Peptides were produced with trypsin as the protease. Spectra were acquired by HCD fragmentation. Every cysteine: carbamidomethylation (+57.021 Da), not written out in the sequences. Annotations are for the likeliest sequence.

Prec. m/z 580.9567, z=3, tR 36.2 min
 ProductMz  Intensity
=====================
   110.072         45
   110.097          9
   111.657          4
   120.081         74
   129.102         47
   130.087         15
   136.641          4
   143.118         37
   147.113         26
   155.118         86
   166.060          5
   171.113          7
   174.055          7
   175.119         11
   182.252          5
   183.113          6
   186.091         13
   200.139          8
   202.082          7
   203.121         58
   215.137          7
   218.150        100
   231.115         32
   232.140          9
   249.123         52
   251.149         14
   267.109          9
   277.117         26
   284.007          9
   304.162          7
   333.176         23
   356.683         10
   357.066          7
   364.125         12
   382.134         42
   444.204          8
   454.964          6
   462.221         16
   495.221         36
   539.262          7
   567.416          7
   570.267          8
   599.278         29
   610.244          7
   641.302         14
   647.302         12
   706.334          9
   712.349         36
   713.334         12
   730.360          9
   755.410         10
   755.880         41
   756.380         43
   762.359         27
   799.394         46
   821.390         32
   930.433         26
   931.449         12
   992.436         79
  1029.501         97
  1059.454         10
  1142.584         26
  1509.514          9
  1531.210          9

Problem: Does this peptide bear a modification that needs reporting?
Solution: Negative.

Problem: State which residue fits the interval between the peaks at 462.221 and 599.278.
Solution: Delta = 137.057; match: histidine (H) (residue mass 137.059).

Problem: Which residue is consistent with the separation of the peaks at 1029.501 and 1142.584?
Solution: The separation is 113.083, consistent with leucine or isoleucine (L/I) at residue mass 113.084.

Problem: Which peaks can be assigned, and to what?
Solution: y2 218.150; b9 1029.501; a2 203.121; y1-18 129.102; imm(H) 110.072; y13^2 13C 756.380; int(HED) 382.134; y13^2 755.880; int(DIHE) 495.221; y6 712.349; b2 231.115; y14^2 821.390; y5 599.278; b13^2 762.359; y1 147.113; b10 1142.584; y3 333.176; y4 462.221; y1-17 130.087; int(IH) 251.149; int(HED-18) 364.125; b6-17 713.334; y6^2 356.683; y12^2 706.334; b6 730.360; int(HE) 267.109; y4-18 444.204; y2-18 200.139

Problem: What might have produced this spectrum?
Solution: VMVDRELADIHEDAK [very strong]